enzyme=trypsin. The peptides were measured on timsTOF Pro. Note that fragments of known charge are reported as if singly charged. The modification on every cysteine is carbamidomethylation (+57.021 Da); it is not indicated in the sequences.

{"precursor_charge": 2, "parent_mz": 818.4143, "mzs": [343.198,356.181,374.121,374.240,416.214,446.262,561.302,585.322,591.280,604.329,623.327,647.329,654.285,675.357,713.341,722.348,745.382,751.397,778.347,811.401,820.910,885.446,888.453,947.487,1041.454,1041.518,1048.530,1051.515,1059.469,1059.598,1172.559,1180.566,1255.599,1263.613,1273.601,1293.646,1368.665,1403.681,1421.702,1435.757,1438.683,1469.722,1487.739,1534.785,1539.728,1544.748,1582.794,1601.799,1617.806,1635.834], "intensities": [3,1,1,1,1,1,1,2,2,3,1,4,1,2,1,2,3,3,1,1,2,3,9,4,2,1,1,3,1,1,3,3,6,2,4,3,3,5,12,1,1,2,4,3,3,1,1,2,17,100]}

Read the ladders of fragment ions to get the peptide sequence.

The precursor appears at m/z 818.4143 with charge 2+; its neutral mass is 1634.814 Da.

y series from the C-terminal end, starting value H2O + H+ (19.018):
y(n) 374.240: +355.222 = residues not identified by this step
y(n) 604.329: +230.089 = a gap that could be E + T, or M + V
y(n) 751.397: +147.068 = F
y(n) 888.453: +137.056 = H
y(n) 1051.515: +163.062 = Y
y(n) 1180.566: +129.051 = E
y(n) 1293.646: +113.080 = L/I
y(n) 1421.702: +128.056 = Q
y(n) 1534.785: +113.083 = L/I
Remainder from the last y ion to MH+: 101.04 = T

b fragments, read from the N-terminus, starting with one proton (1.007):
b(n) 343.198: +342.191 = a gap that could be R + W
b(n) 585.322: +242.124 = a gap that could be E + L/I, or K + N
b(n) 885.446: +300.124 = a gap that could be H + Y, or N + W

That gives TLQLEYHF{230.089}{355.222}; these steps do not settle the rest. I and L are not distinguished.

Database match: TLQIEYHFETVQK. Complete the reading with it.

The gap of 230.089 is ET, calculated 230.090.
The gap of 355.222 is VQK, calculated 355.222.
Calculated mass 1634.830 Da; observed 1634.814 Da.

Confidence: very likely
Fragment assignments: y3 (374.240), y5 (604.329), y6 (751.397), y7 (888.453), y8 (1051.515), y9 (1180.566), y10 (1293.646), y10²⁺ (647.329), y11 (1421.702), y12 (1534.785), b3 (343.198), b5 (585.322), b7 (885.446), y11-H2O (1403.681), p (1635.834)